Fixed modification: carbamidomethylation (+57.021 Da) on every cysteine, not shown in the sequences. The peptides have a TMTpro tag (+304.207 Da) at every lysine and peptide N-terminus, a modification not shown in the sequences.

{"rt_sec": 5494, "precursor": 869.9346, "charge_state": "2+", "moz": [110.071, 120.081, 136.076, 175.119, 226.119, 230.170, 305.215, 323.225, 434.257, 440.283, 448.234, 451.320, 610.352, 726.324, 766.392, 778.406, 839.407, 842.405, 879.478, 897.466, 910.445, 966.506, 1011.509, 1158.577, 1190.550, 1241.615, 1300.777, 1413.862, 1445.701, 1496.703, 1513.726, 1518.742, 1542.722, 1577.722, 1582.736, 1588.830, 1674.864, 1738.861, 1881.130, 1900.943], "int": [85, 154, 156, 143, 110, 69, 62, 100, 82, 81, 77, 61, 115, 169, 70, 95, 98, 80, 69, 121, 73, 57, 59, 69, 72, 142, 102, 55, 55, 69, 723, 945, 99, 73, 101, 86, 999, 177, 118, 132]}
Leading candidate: EM[Oxidation]FNPMYALFR
How sure: 0.90
Also possible: none in contention
Modifications: oxidation on M2
Formula: C74[13C]7H120N16[15N]2O20S2
Calculated monoisotopic mass: 1737.8543 Da
Share of listed intensity explained: 22%
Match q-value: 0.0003
Observed mass: 1737.855 Da
Residues whose order the peaks leave open: P5-F10
Peak labels: 120.081 is immonium F, 136.076 is immonium Y, 175.119 is y(1), 305.215 is tag ion, 434.257 is b(1), 778.406 is b(4)-CH4SO, 842.405 is b(4), 897.466 is y(7), 1011.509 is y(8), 1158.577 is y(9), 1241.615 is y(10)-CH4SO, 1738.861 is prec

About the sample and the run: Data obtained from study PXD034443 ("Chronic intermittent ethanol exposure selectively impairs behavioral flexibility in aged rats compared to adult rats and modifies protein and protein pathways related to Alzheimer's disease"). This one is from Rattus norvegicus. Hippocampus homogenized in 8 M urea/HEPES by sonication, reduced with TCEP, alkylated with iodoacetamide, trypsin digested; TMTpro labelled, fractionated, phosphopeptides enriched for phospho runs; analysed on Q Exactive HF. Digestion protease: trypsin. Measurements were performed with Q Exactive HF as the instrument.